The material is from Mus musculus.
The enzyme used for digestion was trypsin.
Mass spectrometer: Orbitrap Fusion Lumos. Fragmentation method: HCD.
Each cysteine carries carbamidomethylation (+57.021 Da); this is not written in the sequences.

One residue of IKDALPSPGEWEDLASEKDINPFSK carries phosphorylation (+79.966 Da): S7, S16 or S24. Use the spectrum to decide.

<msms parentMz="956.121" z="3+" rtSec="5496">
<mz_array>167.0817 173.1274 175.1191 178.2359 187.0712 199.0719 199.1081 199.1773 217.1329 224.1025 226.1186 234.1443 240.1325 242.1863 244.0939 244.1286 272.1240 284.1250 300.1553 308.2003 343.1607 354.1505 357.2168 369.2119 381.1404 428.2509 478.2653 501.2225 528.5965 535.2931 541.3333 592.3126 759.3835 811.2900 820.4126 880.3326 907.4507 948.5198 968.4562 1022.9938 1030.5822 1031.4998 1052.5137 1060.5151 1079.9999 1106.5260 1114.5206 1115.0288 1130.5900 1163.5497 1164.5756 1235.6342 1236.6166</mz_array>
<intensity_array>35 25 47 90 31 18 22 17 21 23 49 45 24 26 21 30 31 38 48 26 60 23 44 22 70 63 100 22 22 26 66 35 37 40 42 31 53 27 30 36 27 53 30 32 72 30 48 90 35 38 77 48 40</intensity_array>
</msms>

Localized to S7: IKDALPS(+79.97)PGEWEDLASEKDINPFSK. Placement on S7 fits y_18^2 at 1031.4998, y_10 at 1164.5756 and y_11 at 1235.6342; placement on S16 does not. Supporting ion data: y_4 at 478.2653, y_18^2 at 1031.4998 and y_10 at 1164.5756. Fit: S7, not S24.

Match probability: 99%
Peaks accounted for:
- y_2, 234.14
- b_2, 242.19
- internal PGE, 284.13
- internal DAL, 300.16
- internal DIN, 343.16
- b_3, 357.22
- b_4, 428.25
- y_4, 478.27
- b_5, 541.33
- y_5, 592.31
- y_7, 820.41
- y_8, 948.52
- y_18-17^2, 1022.99
- y_18^2, 1031.50
- y_9-17, 1060.52
- y_20-98^2, 1114.52
- y_20-98^2 iso1, 1115.03
- y_10, 1164.58
- y_11, 1235.63